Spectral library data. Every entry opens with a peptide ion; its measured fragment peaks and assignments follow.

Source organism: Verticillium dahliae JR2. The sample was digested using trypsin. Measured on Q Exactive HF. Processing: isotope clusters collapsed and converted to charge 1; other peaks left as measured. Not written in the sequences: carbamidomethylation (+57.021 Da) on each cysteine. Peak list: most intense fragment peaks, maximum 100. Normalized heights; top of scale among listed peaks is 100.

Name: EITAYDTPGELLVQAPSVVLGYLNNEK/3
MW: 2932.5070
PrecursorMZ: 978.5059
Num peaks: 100
201.124 1
213.160 1 int. LV
215.139 13 a2
223.599 2
225.122 3 b2-18
228.134 8 int. VQ
243.135 5 b2
256.128 1 int. TPG
257.161 1
266.149 9 int. PSV-18
276.154 1 y2
284.123 6 int. PGE
284.158 12 int. PSV
299.170 3 int. VQA
308.161 6
326.172 12 b3-18
337.187 1
344.180 4 b3
355.233 3
369.212 3
373.174 1 y3-17
379.194 6
380.144 2 int. YDT
383.227 12 int. PSVV
390.198 7 y3
397.207 28 b4-18
415.220 7 b4
451.180 4 int. TAYD
465.193 1
487.214 5 y4-17
496.314 4 int. PSVVL
498.260 3
504.241 14 y4
510.293 9 int. PGELL
552.233 2
553.332 1 int. PSVVLG
560.267 3 b5-18
578.280 5 b5
595.783 5
596.277 1
609.365 8
611.339 2
613.281 4
617.327 16 y5
663.258 1
678.365 1
693.309 5 b6
698.369 1
702.373 3 y13^2
710.408 2
716.393 1
726.372 3
737.422 8
758.339 1
776.345 13 b7-18
780.389 15 y6
794.352 9 b7
808.456 8
820.387 4 y7-17
825.429 4
837.411 57 y7
889.424 1
909.500 1
933.466 1 y8-17
948.426 5 b9
950.495 37 y8
953.528 1
960.466 1
970.474 1
988.492 1
1024.520 4
1049.563 27 y9
1051.557 3
1059.462 3 b10-18
1061.525 3
1077.469 15 b10
1148.629 5 y10
1172.538 5 b11-18
1186.601 1
1187.585 4
1190.553 19 b11
1192.546 1
1235.678 6 y11
1258.617 1
1285.630 3 b12-18
1303.641 11 b12
1305.629 1
1314.683 7 y12-18
1316.678 1
1332.714 100 y12
1384.695 3 b13-18
1386.737 1 y13-17
1402.717 1 b13
1403.748 19 y13
1405.744 4
1514.783 10 y14-17
1531.795 9 y14
1584.773 1 b15-17
1601.791 3 b15
1630.866 3 y15
Estimated confidence: secure, 99%

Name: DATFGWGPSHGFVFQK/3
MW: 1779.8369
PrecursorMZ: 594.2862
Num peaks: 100
127.086 6 int. GP-28
129.102 58 y1-18
130.065 13
130.086 32 y1-17
132.081 13
133.086 6
136.076 49
141.066 15
143.118 20
147.113 34 y1
155.081 5 int. GP
157.060 18
157.097 6 int. PS-28
159.062 4
159.076 100 a2
159.091 50 imm. W
159.113 4
165.102 6
169.097 5
175.071 5
175.119 10
177.101 5 int. FG-28
183.149 14
185.092 7 int. PS
187.071 65 b2
187.089 5
187.106 5
187.143 17
195.076 4
197.128 11
201.123 12
203.066 18
205.097 4 int. FG
211.143 5
213.087 6
216.113 14 int. GW-28
221.085 4
221.129 71 int. TF-28
224.102 4 int. GPS-18
226.119 7
226.153 5
231.114 4 int. TF-18
233.164 4
239.150 10
240.095 5
240.133 10
242.114 22 int. GPS
242.153 4
243.097 6
244.107 13 int. GW
244.167 9
246.155 5
247.108 4
249.122 18 int. TF
257.160 17 y2-18
258.144 33 y2-17
270.108 57 b3-18
275.170 16 y2
275.208 11
276.133 12 int. FQ
285.008 13
288.119 22 b3
299.061 4
306.144 6 int. TFG
312.156 5
355.070 19
355.194 4
356.070 33
374.078 4
389.179 13
422.239 26 y3
431.731 5 y7^2
448.194 4 int. FGWG
459.324 4
474.195 4 b5-18
521.304 4 y4
583.263 6
592.227 4
622.262 4
665.324 4 y12-17^2
682.325 12
725.397 35 y6
784.483 5
805.458 40
829.395 6
847.385 4
862.449 15 y7
913.528 10
925.427 12
949.487 5 y8
957.459 4
1024.569 12
1046.524 21
1046.537 17 y9
1072.493 25
1103.562 90 y10
1289.634 20 y11
1346.660 56 y12
1493.724 11 y13
1556.217 5
Estimated confidence: secure, 99%

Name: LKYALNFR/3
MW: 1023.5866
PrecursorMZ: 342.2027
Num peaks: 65
72.081 4
84.081 33 imm. K-17
86.097 100 imm. L/I
87.056 7 imm. N
91.058 2
110.072 2
114.447 2
115.086 2
116.070 2
120.081 11 imm. F
129.102 42
136.076 44 imm. Y
140.143 10
158.092 7 y1-17
167.619 2
175.104 2
175.119 31 y1
181.097 2
190.097 2
200.070 3
201.591 3
207.112 7 int. YA-28
211.142 2
224.649 3
224.938 2
228.009 3
228.134 4 int. LN
234.123 7
235.107 9 int. YA
242.186 6 b2
247.142 2
251.174 3
258.680 8
281.191 3
293.222 11
302.149 2
305.159 7 y2-17
322.187 34 y2
325.987 3
335.206 2
343.998 3
360.028 47
363.203 3 int. KYA
388.222 2 b3-17
391.198 24
400.532 2
402.176 3
402.250 2
405.250 2 b3
419.203 20 y3-17
436.230 60 y3
447.199 13
448.293 2 a4
459.258 2 b4-17
473.308 7
476.285 8 b4
504.289 2
532.290 3 y4-17
549.314 4 y4
560.288 2
603.326 2 y5-17
620.347 10 y5
732.128 2
783.409 9 y6
980.399 2
Estimated confidence: secure, 98%

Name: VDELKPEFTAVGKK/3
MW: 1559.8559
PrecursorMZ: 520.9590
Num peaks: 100
110.071 10
120.081 15 imm. F
129.102 100 y1-18
130.086 10 y1-17
131.081 3
136.076 11
141.102 2
143.117 7
145.096 2
147.113 16 y1
149.045 2
155.081 2
158.092 1
167.055 7
169.052 2
169.097 15
171.112 2
173.091 2
173.128 13
175.119 6
183.148 2
186.123 15
187.108 17 a2
187.124 2
187.144 11
197.127 2
199.108 2
201.123 13
209.102 5
211.107 2
215.103 21 b2
215.139 9
217.080 3
223.063 2
223.581 3
226.155 2
227.101 3
228.133 2 int. AVG
229.117 10
230.149 2
240.134 2
242.186 12
243.133 1
245.077 21
275.206 5 y2
281.049 4
291.976 3
299.061 33
301.059 23
332.230 12 y3
344.143 7 b3
345.975 2
358.159 6 int. DEL
361.026 3
373.182 2
374.171 2 int. PEF
385.963 16
403.974 2
417.034 9
431.296 8 y4
435.287 6
463.798 7
466.217 2
479.949 3
488.317 2
502.260 2
502.337 9 y5
546.251 1 int. PEFTA
552.823 5 y10^2
570.322 3
603.378 5 y6
620.326 2
628.338 1
629.368 2
644.323 2
645.325 2 int. PEFTAV
658.430 2
659.430 6
673.882 2 y12^2
685.372 1
700.368 2
702.332 2
719.379 1
750.446 2 y7
772.507 2
813.436 2
826.392 2
830.450 2
831.462 7
858.508 1
879.484 2 y8
902.494 1
958.535 5 y9-18
959.523 4 y9-17
976.539 4
976.546 73 y9
978.541 5
1105.656 1
1328.761 6 y12-18
1461.790 13 y13
Estimated confidence: secure, 99%